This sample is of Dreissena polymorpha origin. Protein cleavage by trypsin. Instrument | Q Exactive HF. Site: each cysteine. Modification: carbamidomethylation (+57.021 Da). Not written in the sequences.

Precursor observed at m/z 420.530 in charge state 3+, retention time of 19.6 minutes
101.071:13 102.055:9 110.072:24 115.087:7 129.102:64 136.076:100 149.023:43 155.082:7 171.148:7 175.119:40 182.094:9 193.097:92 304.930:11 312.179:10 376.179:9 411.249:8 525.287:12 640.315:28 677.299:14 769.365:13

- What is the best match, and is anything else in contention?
  1. GYQAAEDNVHR: 0.99

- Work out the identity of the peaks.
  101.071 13 Q immonium
102.055 9 E immonium
110.072 24 H immonium
115.087 7 unassigned
129.102 64 unassigned
136.076 100 Y immonium
149.023 43 unassigned
155.082 7 unassigned
171.148 7 unassigned
175.119 40 y(1)
182.094 9 unassigned
193.097 92 a(2)
304.930 11 unassigned
312.179 10 y(2)
376.179 9 y(6)-H2O^2
411.249 8 y(3)
525.287 12 y(4)
640.315 28 y(5)
677.299 14 unassigned
769.365 13 y(6)

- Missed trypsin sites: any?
  The peptide contains none.

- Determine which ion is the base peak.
  m/z 136.076 is identified as Y immonium, representing the immonium ion of tyrosine.